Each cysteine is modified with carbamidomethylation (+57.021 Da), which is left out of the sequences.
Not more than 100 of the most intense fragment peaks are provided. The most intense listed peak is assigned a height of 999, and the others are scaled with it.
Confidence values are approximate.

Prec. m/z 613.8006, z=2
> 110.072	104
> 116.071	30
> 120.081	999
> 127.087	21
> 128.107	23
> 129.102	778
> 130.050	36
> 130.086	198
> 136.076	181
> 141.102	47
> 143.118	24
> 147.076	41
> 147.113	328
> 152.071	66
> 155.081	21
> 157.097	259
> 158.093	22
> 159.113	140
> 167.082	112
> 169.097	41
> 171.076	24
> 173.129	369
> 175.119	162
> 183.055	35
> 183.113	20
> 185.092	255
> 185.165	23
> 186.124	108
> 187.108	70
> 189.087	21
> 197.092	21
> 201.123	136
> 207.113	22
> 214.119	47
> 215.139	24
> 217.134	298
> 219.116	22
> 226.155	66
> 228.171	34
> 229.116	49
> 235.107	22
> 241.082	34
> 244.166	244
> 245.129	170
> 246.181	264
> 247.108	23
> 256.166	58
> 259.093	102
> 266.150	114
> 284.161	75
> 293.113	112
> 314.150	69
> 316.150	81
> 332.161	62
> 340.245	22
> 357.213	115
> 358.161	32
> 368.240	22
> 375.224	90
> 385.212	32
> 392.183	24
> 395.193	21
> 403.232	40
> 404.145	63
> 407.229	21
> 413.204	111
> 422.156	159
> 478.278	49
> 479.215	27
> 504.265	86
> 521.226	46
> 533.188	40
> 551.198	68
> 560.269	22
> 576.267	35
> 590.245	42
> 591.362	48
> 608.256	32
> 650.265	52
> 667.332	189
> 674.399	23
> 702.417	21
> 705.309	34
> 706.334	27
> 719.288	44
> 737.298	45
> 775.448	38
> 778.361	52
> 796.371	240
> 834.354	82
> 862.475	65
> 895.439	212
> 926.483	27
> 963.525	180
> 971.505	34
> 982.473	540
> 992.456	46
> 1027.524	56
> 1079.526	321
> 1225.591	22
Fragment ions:
- 147.113: y1
- 246.181: y2
- 375.224: y3
- 504.265: y4
- 667.332: y5
- 796.371: y6
- 895.439: y7
- 982.473: y8
- 1079.526: y9
- 245.129: b2
- 332.161: b3
- 560.269: b5
- 129.102: y1-H2O
- 130.086: y1-NH3
- 228.171: y2-H2O
- 357.213: y3-H2O
- 778.361: y6-H2O
- 314.150: b3-H2O
- 217.134: a2
- 157.097: int(PS-CO)
- 159.113: int(SV-CO)
- 167.082: int(PS-H2O)
- 169.097: int(SV-H2O)
- 185.092: int(PS)
- 187.108: int(SV)
- 201.123: int(VE-CO)
- 229.116: int(VE)
- 241.082: int(EE-H2O)
- 259.093: int(EE)
- 266.150: int(PSV-H2O)
- 284.161: int(PSV)
- 293.113: int(EY)
- 316.150: int(SVE)
- 358.161: int(EEV)
- 392.183: int(VEY)
- 404.145: int(EYE-H2O)
- 413.204: int(PSVE)
- 422.156: int(EYE)
- 479.215: int(SVEY)
- 521.226: int(VEYE)
- 551.198: int(EYEE)
- 576.267: int(PSVEY)
- 705.309: int(PSVEYE)
- 120.081: imm(F)
- 136.076: imm(Y)
Likeliest peptide: FPSVEYEEVK (confidence 0.99)
Modifications: none | Formula: C57H83N11O19 | Share of listed intensity explained: 72% | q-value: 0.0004

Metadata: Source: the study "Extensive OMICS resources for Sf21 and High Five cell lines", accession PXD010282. Species in the dataset: Spodoptera frugiperda and Trichoplusia ni. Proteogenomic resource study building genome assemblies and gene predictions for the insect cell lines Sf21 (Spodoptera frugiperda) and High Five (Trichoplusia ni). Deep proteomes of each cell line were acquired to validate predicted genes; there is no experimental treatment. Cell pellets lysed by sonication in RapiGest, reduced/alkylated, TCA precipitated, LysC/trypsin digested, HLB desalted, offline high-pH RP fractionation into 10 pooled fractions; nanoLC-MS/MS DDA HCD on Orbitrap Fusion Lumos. Sample conditions: strain: Sf21; material: cells; extract: tryptic peptides, high pH reversed-phase prefractionated; method: MaxQuant Andromeda peak list, HCD FTMS. For digestion, trypsin was used. Note that fragments of known charge are reported as if singly charged.